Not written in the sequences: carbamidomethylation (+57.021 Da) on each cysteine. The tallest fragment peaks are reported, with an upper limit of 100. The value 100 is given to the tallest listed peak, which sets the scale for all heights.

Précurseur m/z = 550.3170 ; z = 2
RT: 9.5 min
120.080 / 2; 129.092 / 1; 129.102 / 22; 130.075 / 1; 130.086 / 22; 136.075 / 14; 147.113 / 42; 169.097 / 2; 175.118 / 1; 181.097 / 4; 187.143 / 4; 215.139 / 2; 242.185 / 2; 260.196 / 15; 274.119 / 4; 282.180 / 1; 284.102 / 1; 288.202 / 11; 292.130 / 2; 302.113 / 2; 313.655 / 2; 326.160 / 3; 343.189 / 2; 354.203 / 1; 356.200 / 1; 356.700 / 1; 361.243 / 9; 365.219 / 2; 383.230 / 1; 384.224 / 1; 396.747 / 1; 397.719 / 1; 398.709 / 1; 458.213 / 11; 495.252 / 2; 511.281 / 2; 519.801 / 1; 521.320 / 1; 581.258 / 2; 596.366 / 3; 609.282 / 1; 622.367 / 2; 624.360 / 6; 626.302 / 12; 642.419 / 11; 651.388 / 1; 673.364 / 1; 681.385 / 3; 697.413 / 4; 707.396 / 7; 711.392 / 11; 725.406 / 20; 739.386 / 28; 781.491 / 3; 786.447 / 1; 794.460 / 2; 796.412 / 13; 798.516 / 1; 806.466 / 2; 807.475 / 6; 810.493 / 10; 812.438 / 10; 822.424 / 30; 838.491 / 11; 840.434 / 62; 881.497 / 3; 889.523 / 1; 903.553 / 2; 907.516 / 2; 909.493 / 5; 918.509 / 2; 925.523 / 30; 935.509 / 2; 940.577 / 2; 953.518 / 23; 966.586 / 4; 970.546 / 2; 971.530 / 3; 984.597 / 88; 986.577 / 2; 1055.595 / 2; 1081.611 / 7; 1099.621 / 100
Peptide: DWRPAITIK
Confidence: 99%
Not ruled out: none
Modifications: none
Monoisotopic mass: 1098.6186 Da
Peak identities: 147.113 (y1), 260.196 (y2), 361.243 (y3), 642.419 (y6), 798.516 (y7), 984.597 (y8), 302.113 (b2), 458.213 (b3), 626.302 (b5), 313.655 (b5^2+), 739.386 (b6), 840.434 (b7), 953.518 (b8), 129.102 (y1-H2O), 130.086 (y1-NH3), 242.185 (y2-H2O), 781.491 (y7-NH3), 966.586 (y8-H2O), 284.102 (b2-H2O), 609.282 (b5-NH3), 822.424 (b7-H2O), 935.509 (b8-H2O), 274.119 (a2), 711.392 (a6), 812.438 (a7), 925.523 (a8), 1099.621 (parent), 169.097 (internal PA), 187.143 (internal IT-CO), 215.139 (internal IT), 282.180 (internal PAI), 343.189 (internal WR), 383.230 (internal PAIT)

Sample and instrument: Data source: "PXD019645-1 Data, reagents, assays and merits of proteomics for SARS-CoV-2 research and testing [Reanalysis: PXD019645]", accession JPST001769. The digesting enzyme was trypsin. Spectra from Orbitrap Fusion Lumos.